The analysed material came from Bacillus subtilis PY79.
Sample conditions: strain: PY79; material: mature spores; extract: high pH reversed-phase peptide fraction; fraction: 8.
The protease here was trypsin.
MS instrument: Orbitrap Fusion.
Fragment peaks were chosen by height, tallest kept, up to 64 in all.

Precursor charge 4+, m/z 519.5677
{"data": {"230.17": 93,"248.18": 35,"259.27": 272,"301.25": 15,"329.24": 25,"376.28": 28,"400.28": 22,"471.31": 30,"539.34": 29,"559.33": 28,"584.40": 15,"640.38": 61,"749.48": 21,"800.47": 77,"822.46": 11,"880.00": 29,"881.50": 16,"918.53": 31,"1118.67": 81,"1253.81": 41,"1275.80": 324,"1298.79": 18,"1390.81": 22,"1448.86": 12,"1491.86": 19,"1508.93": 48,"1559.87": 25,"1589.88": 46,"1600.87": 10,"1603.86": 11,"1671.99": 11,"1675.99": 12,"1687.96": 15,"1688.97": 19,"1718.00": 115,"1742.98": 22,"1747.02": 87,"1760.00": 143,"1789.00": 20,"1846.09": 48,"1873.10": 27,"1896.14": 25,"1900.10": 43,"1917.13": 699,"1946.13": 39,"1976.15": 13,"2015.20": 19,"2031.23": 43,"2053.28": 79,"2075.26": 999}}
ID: (tmt)-VAALTDK(tmt)FPLYK(tmt) plus a sodium ion in place of a proton (+21.982 Da), site not determined
Est. probability: 40%
Lower-ranked matches: -
Measured neutral mass: 2074.242 Da
Interpreted peaks: 2075.26 p, 230.17 cleaved tag, 1747.02 y11, 1253.81 y6, 471.31 b3, 539.34 y2, 376.28 y1, 559.33 y10+++, 329.24 b1, 400.28 b2, 1390.81 y7, 749.48 y4, 1491.86 y8, 301.25 a1, 584.40 b4, 1675.99 y10, 822.46 b6